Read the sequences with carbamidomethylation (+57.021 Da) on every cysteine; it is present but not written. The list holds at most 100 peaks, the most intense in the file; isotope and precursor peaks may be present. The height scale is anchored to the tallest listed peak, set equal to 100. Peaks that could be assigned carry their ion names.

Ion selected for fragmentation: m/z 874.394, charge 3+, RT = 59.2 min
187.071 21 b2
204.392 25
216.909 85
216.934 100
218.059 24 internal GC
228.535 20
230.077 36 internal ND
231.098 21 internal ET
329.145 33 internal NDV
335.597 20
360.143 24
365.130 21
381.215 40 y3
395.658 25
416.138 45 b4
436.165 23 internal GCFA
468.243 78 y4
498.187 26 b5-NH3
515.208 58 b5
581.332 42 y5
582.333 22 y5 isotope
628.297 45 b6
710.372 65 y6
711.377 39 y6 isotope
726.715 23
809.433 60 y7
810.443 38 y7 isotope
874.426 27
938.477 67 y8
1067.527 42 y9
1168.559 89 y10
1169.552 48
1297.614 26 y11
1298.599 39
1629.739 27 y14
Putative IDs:
* GENDVIGCFANFETEEVELSFSK (confident, 99%)
Share of listed intensity explained: 68%; Cleavages seen: 14 of 22; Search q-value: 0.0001; Protein match: Heterogeneous nuclear ribonucleoprotein U-like protein 2 (HNRNPUL2, Q1KMD3); Peptide ends: one end was not made by the enzyme

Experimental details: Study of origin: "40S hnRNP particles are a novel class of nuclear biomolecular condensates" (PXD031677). Material from Homo sapiens was analysed. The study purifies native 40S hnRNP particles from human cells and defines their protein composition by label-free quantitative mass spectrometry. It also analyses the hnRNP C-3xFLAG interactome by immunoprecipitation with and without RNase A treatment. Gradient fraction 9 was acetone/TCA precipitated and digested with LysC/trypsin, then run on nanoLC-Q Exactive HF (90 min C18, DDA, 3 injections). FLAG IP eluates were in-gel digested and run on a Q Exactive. The protease here was trypsin.